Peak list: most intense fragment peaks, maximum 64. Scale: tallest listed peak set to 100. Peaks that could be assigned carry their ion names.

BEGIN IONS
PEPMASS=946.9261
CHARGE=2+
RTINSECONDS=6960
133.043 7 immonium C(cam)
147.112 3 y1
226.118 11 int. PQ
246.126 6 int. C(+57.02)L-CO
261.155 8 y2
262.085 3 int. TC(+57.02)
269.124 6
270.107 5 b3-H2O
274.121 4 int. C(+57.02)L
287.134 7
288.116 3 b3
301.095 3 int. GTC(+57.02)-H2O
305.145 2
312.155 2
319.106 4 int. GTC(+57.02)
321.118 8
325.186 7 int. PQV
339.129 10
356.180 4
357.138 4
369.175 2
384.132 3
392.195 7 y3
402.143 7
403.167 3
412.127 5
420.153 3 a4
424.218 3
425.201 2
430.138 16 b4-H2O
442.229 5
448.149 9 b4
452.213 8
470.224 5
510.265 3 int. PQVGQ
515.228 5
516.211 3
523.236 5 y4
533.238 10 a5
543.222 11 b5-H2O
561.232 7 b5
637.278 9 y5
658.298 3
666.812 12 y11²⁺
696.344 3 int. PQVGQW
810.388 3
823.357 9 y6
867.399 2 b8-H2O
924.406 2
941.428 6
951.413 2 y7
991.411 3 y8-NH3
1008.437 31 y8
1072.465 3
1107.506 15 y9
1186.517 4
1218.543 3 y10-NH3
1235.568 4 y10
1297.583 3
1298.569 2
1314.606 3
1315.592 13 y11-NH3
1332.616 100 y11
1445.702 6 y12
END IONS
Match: EGTC(+57.02)LPQVGQWNMMNK [secure, 99%]
Formula: C79H125N23O25S3; Theoretical neutral mass: 1891.8379 Da; Precursor error: -0.1 ppm; Cleavages seen: 13 of 15; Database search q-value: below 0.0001; Measured neutral mass: 1891.838 Da

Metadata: The origin of the sample is Arabidopsis thaliana. Conditions of this sample: material: seedlings, GFP immunoprecipitate. Enzyme: trypsin. What were the spectra measured on? Q Exactive Plus.